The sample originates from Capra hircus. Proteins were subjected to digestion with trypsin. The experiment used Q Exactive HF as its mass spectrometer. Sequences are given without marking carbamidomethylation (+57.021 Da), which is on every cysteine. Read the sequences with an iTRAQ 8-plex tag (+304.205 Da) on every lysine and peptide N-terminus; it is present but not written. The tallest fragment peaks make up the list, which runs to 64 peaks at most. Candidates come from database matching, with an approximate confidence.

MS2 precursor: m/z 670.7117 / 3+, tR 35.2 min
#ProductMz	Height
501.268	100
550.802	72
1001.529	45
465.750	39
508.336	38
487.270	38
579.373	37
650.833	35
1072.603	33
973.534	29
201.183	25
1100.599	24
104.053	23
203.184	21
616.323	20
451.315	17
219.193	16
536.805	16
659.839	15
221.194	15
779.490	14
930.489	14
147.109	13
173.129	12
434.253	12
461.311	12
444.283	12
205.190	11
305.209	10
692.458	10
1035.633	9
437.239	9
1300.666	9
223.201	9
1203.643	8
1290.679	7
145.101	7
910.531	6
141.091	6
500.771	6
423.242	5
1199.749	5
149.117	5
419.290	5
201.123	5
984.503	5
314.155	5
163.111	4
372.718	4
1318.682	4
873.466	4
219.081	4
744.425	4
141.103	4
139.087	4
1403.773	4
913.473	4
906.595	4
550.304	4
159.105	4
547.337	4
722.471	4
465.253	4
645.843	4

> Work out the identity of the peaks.
451.315: y(1), 508.336: y(2), 579.373: y(3), 692.458: y(4), 779.490: y(5), 910.531: y(6), 461.311: b(1), 744.425: b(4), 372.718: b(4)++, 873.466: b(5), 437.239: b(5)++, 930.489: b(6), 465.750: b(6)++, 1001.529: b(7), 501.268: b(7)++, 1100.599: b(8), 550.802: b(8)++, 616.323: b(9)++, 1318.682: b(10), 659.839: b(10)++, 913.473: b(6)-NH3, 984.503: b(7)-NH3, 1300.666: b(10)-H2O, 650.833: b(10)-H2O++, 973.534: a(7), 1072.603: a(8), 1290.679: a(10), 173.129: int(SL-CO), 201.123: int(SL), 219.081: int(MS), 104.053: imm(M)

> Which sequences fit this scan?
RPGEEGAVMSLAGK
Confidence: 0.99